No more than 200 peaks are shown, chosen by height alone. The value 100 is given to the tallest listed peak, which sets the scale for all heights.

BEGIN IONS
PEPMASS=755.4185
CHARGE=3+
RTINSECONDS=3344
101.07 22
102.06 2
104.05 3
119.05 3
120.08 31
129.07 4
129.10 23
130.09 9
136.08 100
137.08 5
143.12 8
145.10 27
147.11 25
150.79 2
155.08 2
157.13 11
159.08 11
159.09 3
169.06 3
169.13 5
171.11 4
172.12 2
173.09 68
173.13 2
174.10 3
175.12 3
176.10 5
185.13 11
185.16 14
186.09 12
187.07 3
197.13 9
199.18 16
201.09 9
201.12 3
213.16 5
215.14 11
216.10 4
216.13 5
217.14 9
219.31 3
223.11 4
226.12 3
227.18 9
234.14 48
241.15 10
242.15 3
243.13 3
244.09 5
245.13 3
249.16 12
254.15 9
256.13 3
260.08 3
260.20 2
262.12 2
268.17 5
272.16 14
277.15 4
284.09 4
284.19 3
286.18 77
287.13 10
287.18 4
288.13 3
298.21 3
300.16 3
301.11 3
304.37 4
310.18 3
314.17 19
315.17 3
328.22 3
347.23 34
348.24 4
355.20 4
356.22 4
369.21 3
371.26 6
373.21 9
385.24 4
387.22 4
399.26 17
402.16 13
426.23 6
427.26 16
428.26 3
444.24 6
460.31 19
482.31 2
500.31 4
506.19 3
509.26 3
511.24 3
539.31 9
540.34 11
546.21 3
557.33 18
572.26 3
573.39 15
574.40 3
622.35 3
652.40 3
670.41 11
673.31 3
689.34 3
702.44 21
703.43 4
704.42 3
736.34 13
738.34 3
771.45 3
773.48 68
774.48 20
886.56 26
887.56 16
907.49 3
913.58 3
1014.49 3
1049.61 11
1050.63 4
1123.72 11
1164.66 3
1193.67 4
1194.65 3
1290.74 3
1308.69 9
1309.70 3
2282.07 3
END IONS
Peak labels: imm Y = 136.08; b3 = 286.18; b2 = 173.09; y7 = 773.48; y2 = 234.14; y3 = 347.23; a2 = 145.10; y8 = 886.56; y1 = 147.11; y1-H2O = 129.10; imm Q = 101.07; y6 = 702.44; y7 M+1 = 774.48; int LAE = 314.17; y4 = 460.31; b6 = 557.33; int LAEL = 427.26; int LI-CO = 199.18; y8 M+1 = 887.56; y5 = 573.39; int ITG = 272.16; int TGQD = 402.16; int GQ = 186.09; int YL-CO = 249.16; b7 = 670.41; y9 = 1049.61; int AL = 185.13; int TG = 159.08; int IT = 215.14; int AL-CO = 157.13; int TGQ = 287.13; y1-NH3 = 130.09; b6-H2O = 539.31; int LI = 227.18; y12 = 1308.69; int TGIT = 373.21; int IT-H2O = 197.13; int AE = 201.09; int ITG-H2O = 254.15; int GI-CO = 143.12; y2-H2O = 216.13; int QD = 244.09; b3-H2O = 268.17; imm Y M+1 = 137.08; int GI = 171.11; int LITG = 385.24; y3 M+1 = 348.24; b3 M+1 = 287.18; b5 = 500.31; int YL = 277.15; int ELL = 356.22; int QD-CO = 216.10; y11 = 1193.67; y5 M+1 = 574.40; y12 M+1 = 1309.70; b7-H2O = 652.40; int ALI = 298.21; int LIT = 328.22; int EL = 243.13; int LS = 201.12; b2 M+1 = 174.10; b8 = 771.45; int LAEL M+1 = 428.26; int TGQ M+1 = 288.13; imm E = 102.06; b2-H2O = 155.08; int LS-CO = 173.13
Best candidate: TALITGITGQDGSYLAELLLSK (firm, 99%)
PTMs: none
Mass error: +1.1 ppm
Explained intensity: 77%
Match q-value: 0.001
Neutral mass: 2263.234 Da
Stretches of unproven order: T1-A2, I4-T5, G9-Q10, G12-S13

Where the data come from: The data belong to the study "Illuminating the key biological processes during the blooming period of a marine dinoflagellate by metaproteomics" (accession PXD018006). Taxon: Prorocentrum donghaiense. Recorded for this sample: material: cells (field phytoplankton); setting: coastal sea, dinoflagellate bloom area; extract: tryptic peptides, high-pH reversed-phase fraction. The digesting enzyme was trypsin. How were the spectra acquired? On Q Exactive HF, using HCD.